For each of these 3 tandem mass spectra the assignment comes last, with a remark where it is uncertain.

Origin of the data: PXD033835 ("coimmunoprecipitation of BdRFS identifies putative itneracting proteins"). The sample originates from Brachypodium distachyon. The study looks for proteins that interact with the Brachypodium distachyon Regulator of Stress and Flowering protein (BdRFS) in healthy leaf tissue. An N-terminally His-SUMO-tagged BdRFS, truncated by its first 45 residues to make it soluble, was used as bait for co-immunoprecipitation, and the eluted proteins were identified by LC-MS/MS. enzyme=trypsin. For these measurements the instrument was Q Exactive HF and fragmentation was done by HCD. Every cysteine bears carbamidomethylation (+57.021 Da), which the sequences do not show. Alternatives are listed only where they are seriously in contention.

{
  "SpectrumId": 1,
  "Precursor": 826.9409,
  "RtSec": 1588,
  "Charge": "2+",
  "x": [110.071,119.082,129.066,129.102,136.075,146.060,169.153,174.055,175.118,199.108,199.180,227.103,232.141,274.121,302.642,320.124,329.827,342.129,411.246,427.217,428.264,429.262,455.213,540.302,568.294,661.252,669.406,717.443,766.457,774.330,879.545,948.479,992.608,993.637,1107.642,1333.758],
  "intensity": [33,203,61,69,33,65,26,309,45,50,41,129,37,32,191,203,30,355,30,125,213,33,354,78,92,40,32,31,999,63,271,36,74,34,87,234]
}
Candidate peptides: {"TW(+31.99)PEDIIPLQPVGR": "90%"}
Fragment annotation: 766.46 [y7], 342.13 [int(PED)], 455.21 [int(PEDI)], 879.55 [y8], 1333.76 [y12], 428.26 [y4], 320.12 [b2], 227.10 [int(PE)], 568.29 [int(PEDII)], 1107.64 [y10], 992.61 [y9], 774.33 [b6], 199.11 [int(PE-28)], 175.12 [y1], 661.25 [b5], 232.14 [y2], 669.41 [y6]

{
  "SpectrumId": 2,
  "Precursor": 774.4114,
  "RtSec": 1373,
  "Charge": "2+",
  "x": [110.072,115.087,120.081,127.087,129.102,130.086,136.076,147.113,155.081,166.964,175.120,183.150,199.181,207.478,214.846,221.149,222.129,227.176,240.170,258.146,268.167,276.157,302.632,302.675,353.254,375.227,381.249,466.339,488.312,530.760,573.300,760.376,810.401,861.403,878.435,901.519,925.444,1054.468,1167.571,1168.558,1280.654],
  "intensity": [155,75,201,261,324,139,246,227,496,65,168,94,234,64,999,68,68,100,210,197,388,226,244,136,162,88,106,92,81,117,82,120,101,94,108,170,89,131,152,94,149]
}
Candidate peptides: {"GPILLEDYHLVEK, carrying a sodium ion in place of a proton (+21.982 Da) at an undetermined site": "90%"}
Fragment annotation: 155.08 [b2], 268.17 [b3], 129.10 [y1-18], 127.09 [a2], 136.08 [imm Y], 199.18 [int(IL-28)], 147.11 [y1], 276.16 [y2], 240.17 [a3], 258.15 [y2-18], 353.25 [a4], 110.07 [imm H], 1167.57 [y9], 1280.65 [y10], 130.09 [y1-17], 760.38 [b7], 530.76 [b9^2], 381.25 [b4], 227.18 [int(IL)], 925.44 [y7], 375.23 [y3], 488.31 [y4]

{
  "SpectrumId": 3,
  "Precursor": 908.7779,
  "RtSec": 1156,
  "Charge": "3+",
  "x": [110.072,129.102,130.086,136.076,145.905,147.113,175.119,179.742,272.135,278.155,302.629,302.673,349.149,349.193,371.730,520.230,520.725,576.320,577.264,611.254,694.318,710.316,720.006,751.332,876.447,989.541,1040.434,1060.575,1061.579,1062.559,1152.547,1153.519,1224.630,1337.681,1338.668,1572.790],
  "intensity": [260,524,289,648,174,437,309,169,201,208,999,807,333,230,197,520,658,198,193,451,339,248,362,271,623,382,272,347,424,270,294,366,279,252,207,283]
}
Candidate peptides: {"RDHSDVSNQ(+0.98)LYANYAIGKDVQAMK": "60%", "RDHSDVSN(+0.98)QLYANYAIGKDVQAMK": "35%"}
Fragment annotation under the best match: 520.73 [b9^2], 136.08 [imm Y], 876.45 [y8], 129.10 [y1-18], 611.25 [b5], 147.11 [y1], 1061.58 [y10 13C], 989.54 [y9], 1153.52 [b10], 1060.58 [y10], 694.32 [b12^2], 349.15 [int(YAN)], 130.09 [y1-17], 1040.43 [b9], 751.33 [b13^2], 110.07 [imm H], 1337.68 [y12], 710.32 [b6], 349.19 [y3], 278.16 [y2], 272.14 [b2], 576.32 [y5], 577.26 [b10^2]